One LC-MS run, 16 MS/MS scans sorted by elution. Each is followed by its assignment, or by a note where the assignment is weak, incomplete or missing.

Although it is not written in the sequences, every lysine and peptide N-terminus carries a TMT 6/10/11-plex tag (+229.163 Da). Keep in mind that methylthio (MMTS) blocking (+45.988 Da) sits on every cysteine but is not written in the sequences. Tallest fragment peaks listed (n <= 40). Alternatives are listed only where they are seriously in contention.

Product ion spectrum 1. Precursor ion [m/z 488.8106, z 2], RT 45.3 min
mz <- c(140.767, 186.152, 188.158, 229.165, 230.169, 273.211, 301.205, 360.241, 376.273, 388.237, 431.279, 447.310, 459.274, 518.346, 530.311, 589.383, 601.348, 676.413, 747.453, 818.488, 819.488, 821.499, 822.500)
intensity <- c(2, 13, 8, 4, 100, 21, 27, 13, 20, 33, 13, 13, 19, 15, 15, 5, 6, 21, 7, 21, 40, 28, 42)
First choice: unknown
Precursor neutral mass: 975.607 Da

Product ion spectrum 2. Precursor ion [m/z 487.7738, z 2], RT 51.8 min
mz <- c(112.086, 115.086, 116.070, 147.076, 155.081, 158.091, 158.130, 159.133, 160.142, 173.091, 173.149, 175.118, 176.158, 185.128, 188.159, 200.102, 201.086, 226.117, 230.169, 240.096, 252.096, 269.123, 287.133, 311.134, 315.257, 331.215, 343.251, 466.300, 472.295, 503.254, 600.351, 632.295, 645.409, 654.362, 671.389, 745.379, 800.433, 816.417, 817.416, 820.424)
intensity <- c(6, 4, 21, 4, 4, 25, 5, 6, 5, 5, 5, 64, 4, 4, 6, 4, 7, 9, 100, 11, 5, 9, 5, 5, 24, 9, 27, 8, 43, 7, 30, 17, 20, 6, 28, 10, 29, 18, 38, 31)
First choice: no reliable match
Precursor neutral mass: 973.533 Da

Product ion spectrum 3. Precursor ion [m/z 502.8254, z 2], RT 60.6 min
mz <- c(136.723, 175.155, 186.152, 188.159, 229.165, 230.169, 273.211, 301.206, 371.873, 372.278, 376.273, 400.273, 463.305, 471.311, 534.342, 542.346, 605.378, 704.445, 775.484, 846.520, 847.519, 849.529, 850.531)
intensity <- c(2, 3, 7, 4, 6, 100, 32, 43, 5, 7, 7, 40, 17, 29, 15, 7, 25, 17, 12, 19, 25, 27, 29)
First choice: not identified
Precursor neutral mass: 1003.636 Da

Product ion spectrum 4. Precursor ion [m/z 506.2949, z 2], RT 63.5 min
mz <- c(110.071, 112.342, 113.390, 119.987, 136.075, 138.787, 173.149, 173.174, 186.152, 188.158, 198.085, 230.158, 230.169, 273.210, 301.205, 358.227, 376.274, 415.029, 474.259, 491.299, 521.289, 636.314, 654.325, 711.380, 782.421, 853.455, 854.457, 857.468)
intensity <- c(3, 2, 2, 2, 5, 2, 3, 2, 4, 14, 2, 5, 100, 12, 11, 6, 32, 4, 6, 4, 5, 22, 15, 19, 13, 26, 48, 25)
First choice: no confident match
Precursor neutral mass: 1010.575 Da

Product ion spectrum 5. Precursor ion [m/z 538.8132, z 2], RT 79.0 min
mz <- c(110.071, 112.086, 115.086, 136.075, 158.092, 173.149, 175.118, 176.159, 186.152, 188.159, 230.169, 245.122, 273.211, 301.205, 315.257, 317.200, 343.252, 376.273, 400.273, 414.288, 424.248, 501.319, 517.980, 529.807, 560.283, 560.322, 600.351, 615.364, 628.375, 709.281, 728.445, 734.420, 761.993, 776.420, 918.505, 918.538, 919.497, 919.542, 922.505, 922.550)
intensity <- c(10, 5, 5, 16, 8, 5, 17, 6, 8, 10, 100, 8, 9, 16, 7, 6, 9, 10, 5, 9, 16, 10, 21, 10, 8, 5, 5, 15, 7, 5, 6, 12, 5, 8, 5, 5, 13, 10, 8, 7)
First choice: ALSNLSSR
How sure: 90%
Other possibilities: -
Molecular formula: C42[13C]4H82N13[15N]O15; Precursor neutral mass: 1075.612 Da; Order not shown by the fragments: none
Fragment annotation: R-NH3 immonium (112.086) | y1-NH3 (158.092) | y1 (175.118) | tag ion (230.169) | y2-NH3 (245.122) | a1 (273.211) | b1 (301.205) | b2 (414.288) | b3 (501.319) | parent-H2O++ (529.807) | b4 (615.364) | b5 (728.445) | y7 (776.420)

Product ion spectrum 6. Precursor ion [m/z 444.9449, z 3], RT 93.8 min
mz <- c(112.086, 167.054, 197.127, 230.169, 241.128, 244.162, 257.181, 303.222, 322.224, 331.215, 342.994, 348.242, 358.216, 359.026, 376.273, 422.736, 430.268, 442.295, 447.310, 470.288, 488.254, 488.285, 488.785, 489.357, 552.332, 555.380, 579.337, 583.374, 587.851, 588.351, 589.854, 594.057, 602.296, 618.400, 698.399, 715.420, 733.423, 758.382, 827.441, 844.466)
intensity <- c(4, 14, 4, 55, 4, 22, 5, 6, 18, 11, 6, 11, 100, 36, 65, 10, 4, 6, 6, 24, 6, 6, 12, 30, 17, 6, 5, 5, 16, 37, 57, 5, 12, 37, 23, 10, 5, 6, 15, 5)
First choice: TRLDELK
How sure: 95%
Other possibilities: -
Molecular formula: C53[13C]8H107N13[15N]2O17; Precursor neutral mass: 1331.813 Da; Order not shown by the fragments: none
Fragment annotation: R-NH3 immonium (112.086) | tag ion (230.169) | b2++ (244.162) | a1 (303.222) | b1 (331.215) | b4++ (358.216) | y1 (376.273) | b5++ (422.736) | b2-NH3 (470.288) | y2 (489.357) | b3-NH3 (583.374) | y3 (618.400) | b4-NH3 (698.399) | b4 (715.420) | y4 (733.423) | b5-NH3 (827.441) | b5 (844.466)

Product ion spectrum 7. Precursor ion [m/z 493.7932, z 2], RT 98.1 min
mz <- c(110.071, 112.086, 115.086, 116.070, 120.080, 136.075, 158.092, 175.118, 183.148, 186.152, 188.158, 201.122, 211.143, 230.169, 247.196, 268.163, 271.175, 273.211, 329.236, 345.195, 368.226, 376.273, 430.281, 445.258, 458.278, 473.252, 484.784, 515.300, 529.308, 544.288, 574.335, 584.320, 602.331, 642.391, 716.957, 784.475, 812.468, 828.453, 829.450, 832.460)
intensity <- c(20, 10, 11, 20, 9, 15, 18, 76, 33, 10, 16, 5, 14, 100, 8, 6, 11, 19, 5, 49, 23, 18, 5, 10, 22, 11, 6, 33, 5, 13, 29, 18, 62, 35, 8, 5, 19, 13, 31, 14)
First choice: DLGSPLR
How sure: 75%
Other possibilities: -
Precursor neutral mass: 985.572 Da
Fragment annotation: R-NH3 immonium (112.086) | y1-NH3 (158.092) | y1 (175.118) | int(PL-CO) (183.148) | int(PL) (211.143) | tag ion (230.169) | y2-NH3 (271.175) | b1 (345.195) | y3-NH3 (368.226) | a2 (430.281) | b2 (458.278) | parent-H2O++ (484.784) | b3 (515.300) | y5 (529.308) | a4 (574.335) | b4-H2O (584.320) | b4 (602.331) | y6 (642.391) | a6 (784.475) | b6 (812.468)

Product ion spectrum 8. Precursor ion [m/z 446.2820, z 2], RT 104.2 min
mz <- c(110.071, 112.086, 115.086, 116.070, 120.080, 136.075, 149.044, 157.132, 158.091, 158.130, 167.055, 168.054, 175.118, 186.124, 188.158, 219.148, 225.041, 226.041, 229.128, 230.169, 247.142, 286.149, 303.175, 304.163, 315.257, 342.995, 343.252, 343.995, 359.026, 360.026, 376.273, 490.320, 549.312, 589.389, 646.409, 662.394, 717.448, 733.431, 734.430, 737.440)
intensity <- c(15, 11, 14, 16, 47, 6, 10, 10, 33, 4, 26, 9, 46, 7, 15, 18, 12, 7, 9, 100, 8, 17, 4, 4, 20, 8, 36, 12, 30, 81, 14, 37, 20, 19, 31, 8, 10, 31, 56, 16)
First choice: not identified
Precursor neutral mass: 890.549 Da

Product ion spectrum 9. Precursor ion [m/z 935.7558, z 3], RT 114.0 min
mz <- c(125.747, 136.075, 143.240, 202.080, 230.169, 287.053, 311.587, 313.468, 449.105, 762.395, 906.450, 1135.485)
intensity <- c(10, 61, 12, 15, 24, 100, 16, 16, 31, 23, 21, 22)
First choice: GPNYTSGYGTNSELSNPSETESER
How sure: 60%
Other possibilities: -
Precursor neutral mass: 2804.246 Da
Fragment annotation: Y immonium (136.075) | tag ion (230.169) | b5 (762.395) | b7 (906.450) | y10 (1135.485)

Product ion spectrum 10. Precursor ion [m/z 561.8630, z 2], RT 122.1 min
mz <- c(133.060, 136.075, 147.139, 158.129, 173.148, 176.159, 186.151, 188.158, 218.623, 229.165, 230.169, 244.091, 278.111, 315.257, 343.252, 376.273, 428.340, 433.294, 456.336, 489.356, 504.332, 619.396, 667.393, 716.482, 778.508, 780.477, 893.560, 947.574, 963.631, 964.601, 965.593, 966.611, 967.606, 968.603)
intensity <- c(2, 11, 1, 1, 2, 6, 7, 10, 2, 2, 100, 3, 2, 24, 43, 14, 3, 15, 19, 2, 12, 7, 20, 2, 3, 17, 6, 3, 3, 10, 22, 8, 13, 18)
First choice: unassigned
Precursor neutral mass: 1121.711 Da

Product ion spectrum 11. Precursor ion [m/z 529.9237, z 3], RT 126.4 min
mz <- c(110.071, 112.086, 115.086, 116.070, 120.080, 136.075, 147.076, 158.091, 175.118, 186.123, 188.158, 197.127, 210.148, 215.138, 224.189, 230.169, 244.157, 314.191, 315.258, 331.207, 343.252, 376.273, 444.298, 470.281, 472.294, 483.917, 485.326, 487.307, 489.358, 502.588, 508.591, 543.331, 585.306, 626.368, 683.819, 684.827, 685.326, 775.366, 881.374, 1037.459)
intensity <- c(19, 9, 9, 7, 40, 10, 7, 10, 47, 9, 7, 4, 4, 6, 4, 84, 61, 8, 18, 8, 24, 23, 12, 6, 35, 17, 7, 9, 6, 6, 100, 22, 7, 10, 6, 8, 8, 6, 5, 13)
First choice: LEAM[Oxidation]CFDGVRR
How sure: 85%
Other possibilities: -
Molecular formula: C63[13C]4H111N18[15N]O19S3; Precursor neutral mass: 1586.749 Da; Order not shown by the fragments: M4-D7, G8-R10
Fragment annotation: R-NH3 immonium (112.086) | F immonium (120.080) | y1-NH3 (158.091) | y1 (175.118) | tag ion (230.169) | y4++ (244.157) | y2-NH3 (314.191) | a1 (315.258) | b1 (343.252) | a2 (444.298) | y4-NH3 (470.281) | b2 (472.294) | y4 (487.307) | parent-CH4SO+++ (508.591) | b3 (543.331) | y5-NH3 (585.306) | b4-CH4SO (626.368) | b5-CH4SO (775.366) | y7-NH3 (881.374) | b7-CH4SO (1037.459)

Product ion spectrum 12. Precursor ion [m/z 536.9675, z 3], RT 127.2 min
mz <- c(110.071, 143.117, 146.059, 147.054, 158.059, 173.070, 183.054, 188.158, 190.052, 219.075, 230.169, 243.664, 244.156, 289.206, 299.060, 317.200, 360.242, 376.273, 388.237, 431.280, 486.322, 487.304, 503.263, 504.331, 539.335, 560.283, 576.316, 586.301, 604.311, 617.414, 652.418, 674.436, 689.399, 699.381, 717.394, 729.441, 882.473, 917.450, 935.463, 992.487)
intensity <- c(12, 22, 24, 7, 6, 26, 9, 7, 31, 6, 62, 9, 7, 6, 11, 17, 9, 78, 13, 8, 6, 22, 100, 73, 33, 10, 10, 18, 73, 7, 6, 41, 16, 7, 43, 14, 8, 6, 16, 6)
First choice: no reliable match
Precursor neutral mass: 1607.881 Da

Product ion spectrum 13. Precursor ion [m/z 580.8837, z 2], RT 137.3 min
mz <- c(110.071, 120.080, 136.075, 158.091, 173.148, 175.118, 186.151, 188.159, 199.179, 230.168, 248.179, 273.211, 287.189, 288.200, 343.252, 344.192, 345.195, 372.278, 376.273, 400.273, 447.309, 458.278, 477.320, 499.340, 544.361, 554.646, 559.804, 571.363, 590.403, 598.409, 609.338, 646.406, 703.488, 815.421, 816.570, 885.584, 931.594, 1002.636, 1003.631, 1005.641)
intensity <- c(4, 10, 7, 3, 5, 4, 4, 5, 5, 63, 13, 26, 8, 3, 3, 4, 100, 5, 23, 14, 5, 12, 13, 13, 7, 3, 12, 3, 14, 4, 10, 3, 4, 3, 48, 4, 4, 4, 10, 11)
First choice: none found
Precursor neutral mass: 1159.753 Da

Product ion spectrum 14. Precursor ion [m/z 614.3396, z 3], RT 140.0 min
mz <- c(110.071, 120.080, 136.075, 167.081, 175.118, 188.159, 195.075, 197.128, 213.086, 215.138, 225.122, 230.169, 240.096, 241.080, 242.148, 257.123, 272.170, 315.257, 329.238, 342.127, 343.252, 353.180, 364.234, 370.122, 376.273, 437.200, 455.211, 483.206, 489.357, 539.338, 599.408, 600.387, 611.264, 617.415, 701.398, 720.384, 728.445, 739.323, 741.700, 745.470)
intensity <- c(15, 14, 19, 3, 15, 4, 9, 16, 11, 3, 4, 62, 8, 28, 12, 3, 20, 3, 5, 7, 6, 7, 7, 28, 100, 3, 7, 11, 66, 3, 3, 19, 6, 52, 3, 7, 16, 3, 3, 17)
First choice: not identified
Precursor neutral mass: 1839.997 Da

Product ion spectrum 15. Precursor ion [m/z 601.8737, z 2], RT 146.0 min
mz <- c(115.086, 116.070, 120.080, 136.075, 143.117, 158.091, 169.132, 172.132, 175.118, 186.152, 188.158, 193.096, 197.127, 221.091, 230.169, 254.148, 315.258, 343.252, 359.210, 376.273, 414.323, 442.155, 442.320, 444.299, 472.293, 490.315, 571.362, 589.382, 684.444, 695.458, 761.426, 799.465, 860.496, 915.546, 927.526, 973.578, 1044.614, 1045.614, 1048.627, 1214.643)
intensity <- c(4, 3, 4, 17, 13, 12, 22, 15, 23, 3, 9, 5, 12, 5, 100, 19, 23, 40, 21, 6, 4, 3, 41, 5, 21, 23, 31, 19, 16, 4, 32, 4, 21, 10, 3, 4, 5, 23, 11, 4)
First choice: no confident match
Precursor neutral mass: 1201.733 Da

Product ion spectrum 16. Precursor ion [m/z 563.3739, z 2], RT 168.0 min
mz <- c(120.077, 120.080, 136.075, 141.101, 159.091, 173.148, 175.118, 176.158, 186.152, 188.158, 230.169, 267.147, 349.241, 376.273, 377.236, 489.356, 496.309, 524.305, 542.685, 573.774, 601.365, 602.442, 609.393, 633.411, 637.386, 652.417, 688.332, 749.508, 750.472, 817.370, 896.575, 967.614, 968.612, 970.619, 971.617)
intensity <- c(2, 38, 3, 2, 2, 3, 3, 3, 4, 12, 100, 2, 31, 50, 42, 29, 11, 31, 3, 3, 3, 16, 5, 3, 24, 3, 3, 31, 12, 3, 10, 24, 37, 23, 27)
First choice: no peptide assigned
Precursor neutral mass: 1124.733 Da

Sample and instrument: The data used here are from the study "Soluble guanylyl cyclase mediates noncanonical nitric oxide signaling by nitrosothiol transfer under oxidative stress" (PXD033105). The study covers Mus musculus and Rattus norvegicus. The proteins had been digested by trypsin. Instrument: Q Exactive HF.